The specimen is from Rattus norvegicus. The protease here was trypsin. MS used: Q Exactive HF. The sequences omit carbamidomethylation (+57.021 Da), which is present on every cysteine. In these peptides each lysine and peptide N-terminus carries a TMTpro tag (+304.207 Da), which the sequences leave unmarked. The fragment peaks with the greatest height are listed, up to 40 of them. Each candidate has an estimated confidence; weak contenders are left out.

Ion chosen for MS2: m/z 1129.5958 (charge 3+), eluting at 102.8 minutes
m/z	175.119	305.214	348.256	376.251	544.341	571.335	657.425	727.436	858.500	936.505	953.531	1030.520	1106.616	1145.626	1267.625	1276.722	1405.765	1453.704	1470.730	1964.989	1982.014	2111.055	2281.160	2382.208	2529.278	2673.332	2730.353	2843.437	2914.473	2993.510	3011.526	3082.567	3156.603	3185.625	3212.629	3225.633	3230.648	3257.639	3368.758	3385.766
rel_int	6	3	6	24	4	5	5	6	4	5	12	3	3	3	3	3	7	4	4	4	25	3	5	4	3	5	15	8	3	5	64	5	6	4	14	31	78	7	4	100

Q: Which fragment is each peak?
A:
175.119: y(1) +R
571.335: y(4) +PLW
727.436: y(5) +R
953.531: y(7) +PE
1470.730: y(11)
1982.014: y(16)
2111.055: y(17) +E
2281.160: y(19) +GL
2382.208: y(20) +T
2529.278: y(21) +F
2673.332: y(23) +GS
2730.353: y(24) +G
2843.437: y(25) +L
2914.473: y(26) +A
3011.526: y(27) +P
376.251: b(1) +A
544.341: b(3) +PA
657.425: b(4) +L
858.500: b(7) +GGS
1106.616: b(9) +FT
1276.722: b(11) +GL
1405.765: b(12) +E
936.505: y(7)-17
1267.625: y(10)-17
1453.704: y(11)-17
1964.989: y(16)-17
2993.510: y(27)-18
1145.626: b(10)-18
348.256: a(1)
305.214: whole tag

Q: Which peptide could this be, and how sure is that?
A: APALGGSFTGLEPMGLIWAMEPERPLWR
Confidence in the match: high, 99%